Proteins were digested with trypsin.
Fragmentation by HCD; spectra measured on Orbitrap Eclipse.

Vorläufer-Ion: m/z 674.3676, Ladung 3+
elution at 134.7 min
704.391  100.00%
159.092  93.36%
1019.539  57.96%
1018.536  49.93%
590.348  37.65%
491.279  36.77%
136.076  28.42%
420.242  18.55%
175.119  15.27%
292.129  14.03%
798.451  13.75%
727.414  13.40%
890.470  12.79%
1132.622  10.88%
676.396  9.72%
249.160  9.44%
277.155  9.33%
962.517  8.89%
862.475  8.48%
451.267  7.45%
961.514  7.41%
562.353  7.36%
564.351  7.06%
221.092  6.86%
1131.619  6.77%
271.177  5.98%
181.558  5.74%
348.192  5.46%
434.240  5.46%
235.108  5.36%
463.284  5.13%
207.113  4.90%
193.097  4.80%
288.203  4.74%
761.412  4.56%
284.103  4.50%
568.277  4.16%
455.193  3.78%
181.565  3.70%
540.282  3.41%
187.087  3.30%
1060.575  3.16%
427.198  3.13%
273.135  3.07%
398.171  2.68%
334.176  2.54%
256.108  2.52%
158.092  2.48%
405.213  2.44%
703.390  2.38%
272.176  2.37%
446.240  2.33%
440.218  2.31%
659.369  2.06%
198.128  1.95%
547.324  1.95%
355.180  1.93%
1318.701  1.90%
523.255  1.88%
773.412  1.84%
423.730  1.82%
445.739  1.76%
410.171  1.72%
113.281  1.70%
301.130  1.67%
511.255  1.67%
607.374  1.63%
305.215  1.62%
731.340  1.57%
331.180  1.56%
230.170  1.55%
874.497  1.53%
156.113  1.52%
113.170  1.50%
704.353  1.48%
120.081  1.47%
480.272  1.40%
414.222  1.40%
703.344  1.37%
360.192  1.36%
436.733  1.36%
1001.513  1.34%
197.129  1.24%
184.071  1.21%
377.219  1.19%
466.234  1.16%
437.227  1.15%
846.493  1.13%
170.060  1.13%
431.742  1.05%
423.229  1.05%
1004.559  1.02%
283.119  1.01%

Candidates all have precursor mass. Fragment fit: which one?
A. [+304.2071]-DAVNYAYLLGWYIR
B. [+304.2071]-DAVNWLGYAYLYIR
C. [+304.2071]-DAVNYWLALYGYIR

B.

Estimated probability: 99%
Fragment annotation:
  136.076 imm(Y)
  158.092 y1-17
  159.092 imm(W)
  175.119 y1
  193.097 internal GY-28
  207.113 internal YA-28
  221.092 internal GY
  235.108 internal YA
  249.160 internal YL-28
  271.177 y2-17
  273.135 internal NW-28
  277.155 internal YL
  288.203 y2
  292.129 internal GYA
  301.130 internal NW
  305.215 whole tag
  334.176 internal LGY
  348.192 internal AYL
  398.171 internal YAY
  405.213 internal LGYA
  420.242 b1
  434.240 y3-17
  440.218 internal YLY
  451.267 y3
  455.193 internal GYAY
  463.284 a2
  491.279 b2
  511.255 internal YAYL
  547.324 y4-17
  562.353 a3
  564.351 y4
  590.348 b3
  676.396 a4
  704.391 b4
  727.414 y5
  798.451 y6
  862.475 a5
  890.470 b5
  961.514 y7
  962.517 y7 isotope
  1001.513 y8-17
  1018.536 y8
  1019.539 y8 isotope
  1060.575 b7
  1131.619 y9